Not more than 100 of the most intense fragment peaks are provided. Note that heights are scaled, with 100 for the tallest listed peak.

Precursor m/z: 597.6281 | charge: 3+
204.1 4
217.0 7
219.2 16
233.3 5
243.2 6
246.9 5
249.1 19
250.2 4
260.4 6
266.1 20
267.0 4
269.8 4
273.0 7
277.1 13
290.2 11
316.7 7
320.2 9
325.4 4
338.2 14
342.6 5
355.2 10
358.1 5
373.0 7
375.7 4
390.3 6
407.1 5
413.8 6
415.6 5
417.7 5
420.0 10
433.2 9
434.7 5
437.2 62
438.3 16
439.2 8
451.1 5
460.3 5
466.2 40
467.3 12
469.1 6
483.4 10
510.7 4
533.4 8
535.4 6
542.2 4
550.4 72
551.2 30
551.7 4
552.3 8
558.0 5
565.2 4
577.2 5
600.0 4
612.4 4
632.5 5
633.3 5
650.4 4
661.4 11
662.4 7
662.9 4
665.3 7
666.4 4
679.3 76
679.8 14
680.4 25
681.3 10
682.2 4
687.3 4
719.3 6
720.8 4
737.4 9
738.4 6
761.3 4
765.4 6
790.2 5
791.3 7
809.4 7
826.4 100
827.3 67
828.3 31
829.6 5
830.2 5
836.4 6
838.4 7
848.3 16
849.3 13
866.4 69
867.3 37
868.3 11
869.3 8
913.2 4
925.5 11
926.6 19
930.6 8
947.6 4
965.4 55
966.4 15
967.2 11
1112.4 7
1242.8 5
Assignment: SIHQPSSEVFELFDR
Match probability: 99%
Modifications: none; Formula: C80H119N21O26; Monoisotopic mass: 1789.8635 Da; Precursor error: -0.6 ppm; Explained intensity: 57%; Bonds covered: 10 of 14; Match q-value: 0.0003; Organism: Arabidopsis thaliana; Observed mass: 1789.862 Da; Cleavage: one end was not made by the enzyme
Peak labels:
- y3++, 219.2
- y2, 290.2
- b3-H2O, 320.2
- b3, 338.2
- y3, 437.2
- y3 13C, 438.3
- b4, 466.2
- b4 13C, 467.3
- b9++, 483.4
- y4, 550.4
- y4 13C, 551.2
- b6, 650.4
- y5-H2O, 661.4
- y5, 679.3
- b7, 737.4
- y6, 826.4
- y6 13C, 827.3
- b8, 866.4
- b8 13C, 867.3
- y7, 925.5
- b9, 965.4
- b9 13C, 966.4

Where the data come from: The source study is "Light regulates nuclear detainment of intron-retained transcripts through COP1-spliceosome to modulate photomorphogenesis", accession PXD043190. In terms of species, the sample is from Arabidopsis thaliana. Experimental condition: genotype: DCS5 overexpression (YFP tag); treatment: immunoprecipitation bait DCS5 (YFP tag). The protein sample was treated with trypsin for digestion. Recorded with HCD fragmentation (instrument: Orbitrap Fusion). Expect fragment mass errors of up to 0.5 m/z.